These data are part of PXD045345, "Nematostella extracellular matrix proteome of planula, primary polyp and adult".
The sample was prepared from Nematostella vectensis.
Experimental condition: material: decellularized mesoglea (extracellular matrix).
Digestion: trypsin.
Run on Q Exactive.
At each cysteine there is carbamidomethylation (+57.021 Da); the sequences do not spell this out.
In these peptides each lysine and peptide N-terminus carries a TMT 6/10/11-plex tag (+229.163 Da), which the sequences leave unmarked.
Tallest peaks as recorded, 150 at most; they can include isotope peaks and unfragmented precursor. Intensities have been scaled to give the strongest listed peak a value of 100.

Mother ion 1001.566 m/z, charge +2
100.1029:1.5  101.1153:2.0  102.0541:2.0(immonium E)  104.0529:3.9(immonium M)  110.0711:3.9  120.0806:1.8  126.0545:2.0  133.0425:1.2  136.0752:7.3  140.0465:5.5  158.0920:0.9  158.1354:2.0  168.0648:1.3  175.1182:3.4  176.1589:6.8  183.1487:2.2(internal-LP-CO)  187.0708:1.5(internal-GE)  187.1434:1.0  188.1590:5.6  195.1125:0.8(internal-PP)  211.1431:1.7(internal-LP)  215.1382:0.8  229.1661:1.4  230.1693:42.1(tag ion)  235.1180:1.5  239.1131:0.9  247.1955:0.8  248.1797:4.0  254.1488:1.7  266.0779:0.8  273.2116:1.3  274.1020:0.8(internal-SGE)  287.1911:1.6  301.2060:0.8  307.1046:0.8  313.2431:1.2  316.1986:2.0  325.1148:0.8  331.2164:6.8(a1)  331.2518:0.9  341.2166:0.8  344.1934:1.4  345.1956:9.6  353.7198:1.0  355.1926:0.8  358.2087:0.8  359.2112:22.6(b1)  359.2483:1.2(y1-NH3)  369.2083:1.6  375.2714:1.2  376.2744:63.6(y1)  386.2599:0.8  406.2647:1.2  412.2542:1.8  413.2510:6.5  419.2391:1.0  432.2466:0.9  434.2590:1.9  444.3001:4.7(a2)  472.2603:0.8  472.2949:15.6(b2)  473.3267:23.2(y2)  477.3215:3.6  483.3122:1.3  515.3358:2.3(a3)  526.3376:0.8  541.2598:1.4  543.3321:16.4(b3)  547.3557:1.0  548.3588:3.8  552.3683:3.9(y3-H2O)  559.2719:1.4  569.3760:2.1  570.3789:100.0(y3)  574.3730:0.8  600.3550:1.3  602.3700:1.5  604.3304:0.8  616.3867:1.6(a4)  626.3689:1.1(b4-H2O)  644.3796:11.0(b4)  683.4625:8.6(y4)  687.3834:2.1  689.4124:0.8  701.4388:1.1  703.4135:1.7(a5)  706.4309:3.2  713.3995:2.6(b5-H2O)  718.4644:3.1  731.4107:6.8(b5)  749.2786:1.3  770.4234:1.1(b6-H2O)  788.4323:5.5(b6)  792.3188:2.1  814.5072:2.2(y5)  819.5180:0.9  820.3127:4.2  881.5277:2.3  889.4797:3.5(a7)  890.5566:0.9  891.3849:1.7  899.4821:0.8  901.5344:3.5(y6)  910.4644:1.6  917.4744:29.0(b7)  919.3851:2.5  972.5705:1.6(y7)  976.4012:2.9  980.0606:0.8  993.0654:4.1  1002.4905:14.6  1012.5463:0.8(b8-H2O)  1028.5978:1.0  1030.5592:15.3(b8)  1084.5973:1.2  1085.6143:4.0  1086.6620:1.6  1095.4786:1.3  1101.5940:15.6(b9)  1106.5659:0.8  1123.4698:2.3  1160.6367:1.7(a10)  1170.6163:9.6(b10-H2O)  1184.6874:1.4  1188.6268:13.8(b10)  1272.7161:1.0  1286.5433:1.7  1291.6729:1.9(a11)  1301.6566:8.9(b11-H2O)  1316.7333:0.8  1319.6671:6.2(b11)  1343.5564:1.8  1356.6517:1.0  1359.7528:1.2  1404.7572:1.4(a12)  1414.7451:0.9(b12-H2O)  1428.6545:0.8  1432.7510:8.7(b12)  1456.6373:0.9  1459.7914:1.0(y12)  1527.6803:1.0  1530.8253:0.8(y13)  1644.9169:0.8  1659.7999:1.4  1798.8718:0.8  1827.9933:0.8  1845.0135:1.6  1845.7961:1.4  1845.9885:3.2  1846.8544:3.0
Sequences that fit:
1. ELATSGELASMLPPK | 99%
Modified residues: only the fixed ones | Molecular formula: C83[13C]8H154N18[15N]2O27S | Theoretical neutral mass: 2001.1222 Da | Bonds covered: 14 of 14 | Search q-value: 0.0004 | Protein: Thioredoxin domain-containing protein (NEMVEDRAFT_v1g89807, A7RQK5) | Residues: 186-200 | Protein's organism: Nematostella vectensis | Measured neutral mass: 2001.117 Da | Order not fixed by the main ion series: none